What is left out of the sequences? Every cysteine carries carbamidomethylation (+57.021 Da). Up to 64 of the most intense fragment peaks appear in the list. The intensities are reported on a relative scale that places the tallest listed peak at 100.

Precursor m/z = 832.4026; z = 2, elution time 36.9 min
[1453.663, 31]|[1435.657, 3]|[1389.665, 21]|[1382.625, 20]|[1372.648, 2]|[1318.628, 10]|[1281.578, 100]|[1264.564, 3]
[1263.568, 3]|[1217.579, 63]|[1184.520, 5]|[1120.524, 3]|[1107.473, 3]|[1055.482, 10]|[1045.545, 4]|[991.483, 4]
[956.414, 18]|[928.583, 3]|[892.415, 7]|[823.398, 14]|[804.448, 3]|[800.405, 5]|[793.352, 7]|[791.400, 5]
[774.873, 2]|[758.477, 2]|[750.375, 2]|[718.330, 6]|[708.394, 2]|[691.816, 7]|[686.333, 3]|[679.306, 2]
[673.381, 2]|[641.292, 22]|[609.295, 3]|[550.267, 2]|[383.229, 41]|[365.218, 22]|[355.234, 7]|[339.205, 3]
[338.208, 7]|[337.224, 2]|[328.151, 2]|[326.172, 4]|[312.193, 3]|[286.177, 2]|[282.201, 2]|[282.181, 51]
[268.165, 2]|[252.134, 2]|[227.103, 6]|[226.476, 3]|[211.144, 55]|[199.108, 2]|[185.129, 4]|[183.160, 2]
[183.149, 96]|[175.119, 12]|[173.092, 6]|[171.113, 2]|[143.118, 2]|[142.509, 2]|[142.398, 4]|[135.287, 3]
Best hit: PIATPEVYNEM(+15.99)LDR
Conf.: firm, 99%
Theoretical neutral mass: 1662.7923 Da | Mass error: -1.0 ppm | Intensity explained: 92% | Bonds covered: 10 of 13 | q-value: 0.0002 | Precursor neutral mass: 1662.791 Da
Fragment assignments:
[1453.663, 31] "y12"|[1435.657, 3] "y12-H2O"|[1389.665, 21] "y12-CH4SO"|[1382.625, 20] "y11"|[1372.648, 2] "unknown"|[1318.628, 10] "y11-CH4SO"|[1281.578, 100] "y10"|[1264.564, 3] "y10-H2O M+1"
[1263.568, 3] "y10-H2O"|[1217.579, 63] "y10-CH4SO"|[1184.520, 5] "y9"|[1120.524, 3] "y9-CH4SO"|[1107.473, 3] "unknown"|[1055.482, 10] "y8"|[1045.545, 4] "unknown"|[991.483, 4] "y8-CH4SO"
[956.414, 18] "y7"|[928.583, 3] "unknown"|[892.415, 7] "y7-CH4SO"|[823.398, 14] "p-H2O²⁺"|[804.448, 3] "unknown"|[800.405, 5] "p-CH4SO²⁺"|[793.352, 7] "y6"|[791.400, 5] "unknown"
[774.873, 2] "y13-H2O²⁺"|[758.477, 2] "unknown"|[750.375, 2] "unknown"|[718.330, 6] "y12-H2O²⁺"|[708.394, 2] "b7"|[691.816, 7] "y11²⁺"|[686.333, 3] "unknown"|[679.306, 2] "y5"
[673.381, 2] "unknown"|[641.292, 22] "y10²⁺"|[609.295, 3] "y10-CH4SO²⁺"|[550.267, 2] "y4"|[383.229, 41] "b4"|[365.218, 22] "b4-H2O"|[355.234, 7] "a4"|[339.205, 3] "unknown"
[338.208, 7] "unknown"|[337.224, 2] "unknown"|[328.151, 2] "int(TPE)"|[326.172, 4] "int(PEV)"|[312.193, 3] "unknown"|[286.177, 2] "int(IAT)"|[282.201, 2] "unknown"|[282.181, 51] "b3"
[268.165, 2] "int(IAT-H2O)"|[252.134, 2] "unknown"|[227.103, 6] "int(PE)"|[226.476, 3] "unknown"|[211.144, 55] "b2"|[199.108, 2] "int(TP)"|[185.129, 4] "int(IA)"|[183.160, 2] "unknown"
[183.149, 96] "a2"|[175.119, 12] "y1"|[173.092, 6] "int(AT)"|[171.113, 2] "int(TP-CO)"|[143.118, 2] "unknown"|[142.509, 2] "unknown"|[142.398, 4] "unknown"|[135.287, 3] "unknown"

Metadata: Protein cleavage by trypsin. Spectra were acquired by HCD fragmentation; the instrument was Orbitrap Exploris 480.